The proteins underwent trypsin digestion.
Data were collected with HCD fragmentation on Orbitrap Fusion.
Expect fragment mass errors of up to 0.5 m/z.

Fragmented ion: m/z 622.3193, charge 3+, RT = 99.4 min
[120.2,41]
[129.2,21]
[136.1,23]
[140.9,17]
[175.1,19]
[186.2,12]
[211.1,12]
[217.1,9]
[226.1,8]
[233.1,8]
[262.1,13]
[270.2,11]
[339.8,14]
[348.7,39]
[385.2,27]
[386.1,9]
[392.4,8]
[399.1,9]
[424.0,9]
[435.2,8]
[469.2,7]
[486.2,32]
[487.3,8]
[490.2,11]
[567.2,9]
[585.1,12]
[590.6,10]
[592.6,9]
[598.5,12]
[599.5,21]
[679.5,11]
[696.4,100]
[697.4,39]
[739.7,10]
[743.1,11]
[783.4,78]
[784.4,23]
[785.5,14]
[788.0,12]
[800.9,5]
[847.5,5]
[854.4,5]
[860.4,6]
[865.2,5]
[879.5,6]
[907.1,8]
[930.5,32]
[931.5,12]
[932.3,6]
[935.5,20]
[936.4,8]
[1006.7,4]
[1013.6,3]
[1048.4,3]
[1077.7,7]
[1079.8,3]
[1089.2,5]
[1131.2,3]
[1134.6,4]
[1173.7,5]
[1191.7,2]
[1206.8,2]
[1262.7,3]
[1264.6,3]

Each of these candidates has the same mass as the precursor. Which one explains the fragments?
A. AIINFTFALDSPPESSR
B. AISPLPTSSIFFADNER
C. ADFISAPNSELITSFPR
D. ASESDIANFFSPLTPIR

Result: D, ASESDIANFFSPLTPIR. b and y ions with a match: 3 for A, 2 for B, 1 for C and 16 for D.

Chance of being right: 99%
Labelled peaks: imm. F = 120.2; y1 = 175.1; y2-H2O or b3-H2O = 270.2; y6 2+ = 348.7; y3 = 385.2; y3 M+1 = 386.1; y7 2+ = 392.4; y4-NH3 = 469.2; y4 = 486.2; y4 M+1 = 487.3; b5 = 490.2; y5 = 599.5; y12-H2O 2+ or y6-NH3 = 679.5; y6 = 696.4; y6 M+1 = 697.4; y7 = 783.4; y7 M+1 = 784.4; y15 2+ = 854.4; y8 = 930.5; y8 M+1 = 931.5; b9 = 935.5; b9 M+1 = 936.4; y9 = 1077.7; y10-H2O = 1173.7; y10 = 1191.7; y11 = 1262.7